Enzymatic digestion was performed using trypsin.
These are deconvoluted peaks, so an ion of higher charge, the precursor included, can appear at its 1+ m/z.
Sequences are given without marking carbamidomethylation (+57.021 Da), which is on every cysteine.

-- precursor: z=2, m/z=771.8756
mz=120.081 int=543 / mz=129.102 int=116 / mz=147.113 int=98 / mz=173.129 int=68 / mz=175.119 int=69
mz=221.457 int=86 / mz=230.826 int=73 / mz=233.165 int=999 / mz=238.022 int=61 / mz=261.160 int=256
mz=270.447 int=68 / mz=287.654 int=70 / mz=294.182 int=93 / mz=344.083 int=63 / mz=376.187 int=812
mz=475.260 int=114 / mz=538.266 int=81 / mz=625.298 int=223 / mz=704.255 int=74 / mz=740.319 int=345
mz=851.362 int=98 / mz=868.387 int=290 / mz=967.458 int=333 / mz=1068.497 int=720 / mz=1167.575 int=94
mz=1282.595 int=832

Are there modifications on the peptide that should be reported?
No modification to report.

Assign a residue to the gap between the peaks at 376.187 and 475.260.
Taking the difference yields 99.073, in agreement with valine (V), residue mass 99.068.

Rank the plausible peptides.
FIDVTVQDSNNYK
Match probability: 0.99
Runners-up: none found

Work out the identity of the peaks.
147.11 y1, 538.27 y4, 625.30 y5, 740.32 y6, 868.39 y7, 967.46 y8, 1068.50 y9, 1167.58 y10, 1282.60 y11, 261.16 b2, 376.19 b3, 475.26 b4, 129.10 y1-H2O, 851.36 y7-NH3, 233.17 a2, 120.08 imm(F)

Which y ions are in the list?
y1, y4, y5, y6, y7, y8, y9, y10 and y11.

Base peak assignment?
The annotation at m/z 233.165 is a2, which stands for the first 2 residues (FI), charge 1+, minus CO.

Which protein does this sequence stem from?
Protein furry isoform X1 (LOC118261721, A0A9R0EGU3, Spodoptera frugiperda), residues 2444 to 2456 (other genes whose proteins hold it: 2).